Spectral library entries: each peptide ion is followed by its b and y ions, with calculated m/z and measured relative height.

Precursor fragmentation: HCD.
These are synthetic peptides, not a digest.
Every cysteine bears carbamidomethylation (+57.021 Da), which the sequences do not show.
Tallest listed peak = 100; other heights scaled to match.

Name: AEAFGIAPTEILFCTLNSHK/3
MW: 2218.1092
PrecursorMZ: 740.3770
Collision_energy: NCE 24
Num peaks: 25
147.113 2 y1
201.087 100 b2
272.124 86 b3
284.172 2 y2
371.204 4 y3
419.193 13 b4
430.208 2 y7++
476.214 14 b5
485.247 7 y4
589.298 12 b6
598.331 3 y5
660.335 4 b7
699.378 6 y6
731.872 4 y12++
780.398 68 y13++
815.917 76 y14++
859.409 12 y7
872.459 16 y15++
900.969 72 y16++
974.503 24 y17++
1006.477 18 y8
1010.022 17 y18++
1119.562 12 y9
1232.646 5 y10
1559.789 5 y13

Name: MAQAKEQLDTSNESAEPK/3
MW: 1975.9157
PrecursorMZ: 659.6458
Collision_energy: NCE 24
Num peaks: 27
147.113 1 y1
203.085 3 b2
244.166 5 y2
331.143 1 b3
373.208 1 y3
394.192 1 b7++
402.181 1 b4
450.734 1 b8++
481.725 1 y9++
508.247 3 b9++
531.277 2 y5
558.771 2 b10++
659.318 32 b6
659.810 71 y12++
660.320 100 y6
723.830 1 b13++
767.346 1 b14++
774.363 4 y7
787.377 2 b7
788.378 2 y14++
823.897 5 y15++
861.395 5 y8
887.926 5 y16++
923.445 4 y17++
962.443 4 y9
1015.488 1 b9
1077.469 3 y10

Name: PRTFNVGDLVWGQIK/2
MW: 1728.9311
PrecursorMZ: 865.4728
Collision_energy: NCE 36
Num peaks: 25
147.113 30 y1
254.161 8 b2
260.197 27 y2
355.209 2 b3
388.255 4 y3
444.222 21 b8++
445.277 29 y4
500.764 10 b9++
502.277 1 b4
550.298 1 b10++
616.320 9 b5
631.356 24 y5
643.338 7 b11++
671.849 9 b12++
715.389 5 b6
730.425 5 y6
772.410 5 b7
843.509 5 y7
887.437 100 b8
1000.521 42 b9
1015.557 4 y9
1099.589 71 b10
1285.669 8 b11
1342.690 19 b12
1470.749 14 b13

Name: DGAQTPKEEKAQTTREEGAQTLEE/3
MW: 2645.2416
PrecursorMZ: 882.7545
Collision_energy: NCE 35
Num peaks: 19
148.060 49 y1
173.056 48 b2
244.093 65 b3
277.103 28 y2
372.151 31 b4
390.187 7 y3
473.199 38 b5
578.286 8 b11++
747.352 43 y7
821.413 8 b15++
827.389 14 b8
950.456 12 b17++
956.432 27 b9
978.966 15 b18++
1014.485 100 b19++
1078.514 66 b20++
1084.527 9 b10
1129.038 39 b21++
1185.580 9 b22++

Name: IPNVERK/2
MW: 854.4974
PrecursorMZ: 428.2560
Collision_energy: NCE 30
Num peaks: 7
147.113 31 y1
211.144 10 b2
323.188 2 y5++
371.714 100 y6++
531.325 9 y4
645.368 83 y5
742.421 42 y6

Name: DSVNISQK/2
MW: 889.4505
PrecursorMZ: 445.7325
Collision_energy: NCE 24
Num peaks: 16
147.113 14 y1
203.066 31 b2
275.171 6 y2
295.169 1 y5++
302.135 5 b3
344.703 14 y6++
362.203 48 y3
388.219 3 y7++
416.178 7 b4
475.287 32 y4
529.262 4 b5
589.330 100 y5
616.294 1 b6
688.399 49 y6
744.352 1 b7
775.431 9 y7

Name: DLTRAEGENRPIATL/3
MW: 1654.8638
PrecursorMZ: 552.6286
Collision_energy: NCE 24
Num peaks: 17
132.102 31 y1
229.118 3 b2
233.150 28 y2
304.187 2 y3
343.677 1 b6++
436.709 1 b8++
486.267 1 b4
514.324 1 y5
571.781 7 b10++
620.307 1 b11++
676.849 23 b12++
686.347 2 b6
712.368 87 b13++
714.384 13 y13++
743.368 1 b7
762.892 100 b14++
784.468 1 y7

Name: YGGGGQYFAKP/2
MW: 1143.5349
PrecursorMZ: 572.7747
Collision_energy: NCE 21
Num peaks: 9
116.071 85 y1
221.092 28 b2
244.166 23 y2
462.271 29 y4
830.347 34 b8
901.384 100 b9
924.457 40 y9
981.479 51 y10
1029.479 85 b10

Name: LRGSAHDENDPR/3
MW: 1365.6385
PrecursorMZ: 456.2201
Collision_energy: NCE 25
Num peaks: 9
175.119 3 y1
272.172 65 y2
311.675 3 b6++
369.188 5 b7++
433.709 4 b8++
485.283 4 b5
490.731 5 b9++
548.244 100 b10++
622.342 4 b6